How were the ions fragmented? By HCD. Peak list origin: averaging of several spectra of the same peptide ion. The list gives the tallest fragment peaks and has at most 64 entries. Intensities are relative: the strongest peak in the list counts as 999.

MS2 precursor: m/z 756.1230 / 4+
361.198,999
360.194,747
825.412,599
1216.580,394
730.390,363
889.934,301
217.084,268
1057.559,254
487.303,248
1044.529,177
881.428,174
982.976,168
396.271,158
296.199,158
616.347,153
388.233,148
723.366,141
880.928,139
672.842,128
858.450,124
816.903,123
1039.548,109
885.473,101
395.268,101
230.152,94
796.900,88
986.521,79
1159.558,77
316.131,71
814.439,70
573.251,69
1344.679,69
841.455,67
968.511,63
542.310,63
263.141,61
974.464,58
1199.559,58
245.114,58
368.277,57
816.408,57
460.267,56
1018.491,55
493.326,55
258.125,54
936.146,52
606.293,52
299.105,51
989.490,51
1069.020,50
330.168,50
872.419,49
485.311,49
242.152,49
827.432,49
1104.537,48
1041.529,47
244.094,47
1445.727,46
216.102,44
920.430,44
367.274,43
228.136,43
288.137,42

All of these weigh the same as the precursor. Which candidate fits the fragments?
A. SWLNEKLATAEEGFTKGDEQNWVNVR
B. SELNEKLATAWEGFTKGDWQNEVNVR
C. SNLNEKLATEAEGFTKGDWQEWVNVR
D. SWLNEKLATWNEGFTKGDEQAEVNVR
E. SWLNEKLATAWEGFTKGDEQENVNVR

Select B (SELNEKLATAWEGFTKGDWQNEVNVR).

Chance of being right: 99%
Explained peaks:
216.102  internal NE-CO
217.084  b2
228.136  internal LN
230.152  internal TK
244.094  internal NE
258.125  internal AW
288.137  internal WE-CO
316.131  internal WE
330.168  b3
388.233  y3
487.303  y4
573.251  b5
616.347  y5
672.842  y11²⁺
723.366  y12²⁺
730.390  y6
796.900  y13²⁺
814.439  b7
816.408  y14-H2O²⁺
816.903  y14-NH3²⁺
825.412  y14²⁺
858.450  y7
880.928  y15-H2O²⁺
881.428  y15-NH3²⁺
885.473  b8
889.934  y15²⁺
968.511  b9-H2O
974.464  y16-NH3²⁺
982.976  y16²⁺
986.521  b9
989.490  b18²⁺
1018.491  y17²⁺
1039.548  b10-H2O
1044.529  y8
1057.559  b10
1069.020  y18²⁺
1104.537  y19²⁺
1159.558  y9
1199.559  y10-NH3
1216.580  y10
1344.679  y11
1445.727  y12